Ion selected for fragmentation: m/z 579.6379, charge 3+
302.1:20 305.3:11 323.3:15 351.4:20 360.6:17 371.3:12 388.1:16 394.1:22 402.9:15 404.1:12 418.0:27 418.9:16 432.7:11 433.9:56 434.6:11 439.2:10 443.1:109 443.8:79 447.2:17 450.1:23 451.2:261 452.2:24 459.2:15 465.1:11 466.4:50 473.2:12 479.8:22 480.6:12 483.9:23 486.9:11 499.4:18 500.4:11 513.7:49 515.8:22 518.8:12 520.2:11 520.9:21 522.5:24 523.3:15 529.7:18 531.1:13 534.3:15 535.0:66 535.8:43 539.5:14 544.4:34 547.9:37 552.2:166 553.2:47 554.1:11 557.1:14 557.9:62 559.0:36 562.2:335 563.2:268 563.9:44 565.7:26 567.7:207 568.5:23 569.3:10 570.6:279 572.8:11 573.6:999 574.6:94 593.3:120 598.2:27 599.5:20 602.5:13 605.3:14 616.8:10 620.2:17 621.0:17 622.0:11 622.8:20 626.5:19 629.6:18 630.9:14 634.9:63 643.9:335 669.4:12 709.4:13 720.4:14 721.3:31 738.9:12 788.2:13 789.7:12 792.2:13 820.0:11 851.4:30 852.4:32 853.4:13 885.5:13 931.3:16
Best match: [TMTpro]-EWTYDDATK[TMTpro] (confidence 99%)
Mods: a TMTpro tag on the N-terminus and a TMTpro tag on K9 | Cleavages seen: 4 of 8 | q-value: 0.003 | From protein: Immunoglobulin G-binding protein G (spg, P06654) | Position in protein: 268-276 | Precursor neutral mass: 1735.892 Da
Ions assigned: 573.6 precursor-H2O^3+, 643.9 b8^2+, 451.2 y1, 552.2 y2, 593.3 b7^2+, 443.1 b4^2+, 553.2 y2 isotope, 721.3 b3, 452.2 y1 isotope

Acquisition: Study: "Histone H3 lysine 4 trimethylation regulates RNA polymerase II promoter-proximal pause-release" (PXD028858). Sample source (organism): Mus musculus. Conditions of this sample: strain: E14 embryonic stem cells, DPY30-mAID; material: cells; extract: immunoprecipitate; mixed conditions: vehicle (DMSO) 0 h and auxin 8 h; anti-RNA polymerase II and IgG control pull-downs. The proteins had been digested by trypsin. The mass spectrometer used was Orbitrap Fusion Lumos, with CID as the fragmentation method. Expect fragment mass errors of up to 0.5 m/z.